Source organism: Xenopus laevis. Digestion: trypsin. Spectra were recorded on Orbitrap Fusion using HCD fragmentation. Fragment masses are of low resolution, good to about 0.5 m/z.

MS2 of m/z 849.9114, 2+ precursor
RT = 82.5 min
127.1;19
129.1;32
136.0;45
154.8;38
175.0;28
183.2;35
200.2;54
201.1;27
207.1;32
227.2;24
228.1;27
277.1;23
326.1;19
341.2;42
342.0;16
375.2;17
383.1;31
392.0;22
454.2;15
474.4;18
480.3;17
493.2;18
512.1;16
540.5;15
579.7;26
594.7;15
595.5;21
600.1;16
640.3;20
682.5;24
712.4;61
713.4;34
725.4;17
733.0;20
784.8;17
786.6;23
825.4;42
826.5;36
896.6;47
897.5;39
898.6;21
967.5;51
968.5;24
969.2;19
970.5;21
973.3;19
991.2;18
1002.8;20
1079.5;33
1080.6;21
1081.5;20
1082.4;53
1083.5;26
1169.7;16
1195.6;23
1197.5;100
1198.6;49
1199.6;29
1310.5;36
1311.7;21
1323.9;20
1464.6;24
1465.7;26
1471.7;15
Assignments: 175.0: y1; 480.3: y4; 712.4: y6; 825.4: y7; 896.6: y8; 967.5: y9; 1082.4: y10; 1197.5: y11; 1310.5: y12; 1464.6: y14; 733.0: y14(2+); 207.1: a2; 474.4: a5; 713.4: y6+i; 968.5: y9+i; 1083.5: y10+i; 1198.6: y11+i; 1311.7: y12+i; 1465.7: y14+i
Peptide: YAGPIDDAAITMAFSR
Confidence: high, 99%
Chemical formula: C75H115N19O24S
Theoretical neutral mass: 1697.8083 Da
Precursor error: -0.0 ppm
Neutral mass: 1697.808 Da